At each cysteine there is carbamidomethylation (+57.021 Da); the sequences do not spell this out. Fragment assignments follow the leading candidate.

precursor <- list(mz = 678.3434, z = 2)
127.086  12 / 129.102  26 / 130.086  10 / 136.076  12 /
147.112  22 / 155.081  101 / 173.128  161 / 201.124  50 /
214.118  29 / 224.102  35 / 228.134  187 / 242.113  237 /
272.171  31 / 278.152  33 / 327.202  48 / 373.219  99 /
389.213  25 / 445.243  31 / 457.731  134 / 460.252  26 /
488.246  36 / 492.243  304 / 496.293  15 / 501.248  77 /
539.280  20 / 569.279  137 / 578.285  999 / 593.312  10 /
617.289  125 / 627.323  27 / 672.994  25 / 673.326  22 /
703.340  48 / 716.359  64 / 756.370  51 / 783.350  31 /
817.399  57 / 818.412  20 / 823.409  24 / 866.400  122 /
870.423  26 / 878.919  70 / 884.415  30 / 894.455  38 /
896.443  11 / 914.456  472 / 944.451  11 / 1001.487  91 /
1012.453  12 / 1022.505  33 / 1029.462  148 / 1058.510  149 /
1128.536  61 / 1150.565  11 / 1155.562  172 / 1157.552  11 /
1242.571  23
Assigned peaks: 272.171 y2, 373.219 y3, 488.246 y4, 617.289 y5, 716.359 y6, 817.399 y7, 914.456 y8, 457.731 y8++, 1001.487 y9, 501.248 y9++, 1058.510 y10, 1155.562 y11, 578.285 y11++, 201.124 b2, 539.280 b6, 896.443 y8-H2O, 492.243 y9-H2O++, 569.279 y11-H2O++, 173.128 a2, 127.086 PG-CO internal, 155.081 PG internal, 224.102 PGS-H2O internal, 242.113 PGS internal
Rank 1: SLPGSPTVEDTPR
Reliability: very strong
Molecular formula: C57H94N16O22 | Calculated monoisotopic mass: 1354.6729 Da | Intensity explained: 73% | Protein match: Protein FAM170A (FAM170A, A1A519) | Protein positions: 202-214 | Observed mass: 1354.672 Da

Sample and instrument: The sample was taken from Homo sapiens. Fragmentation technique: HCD.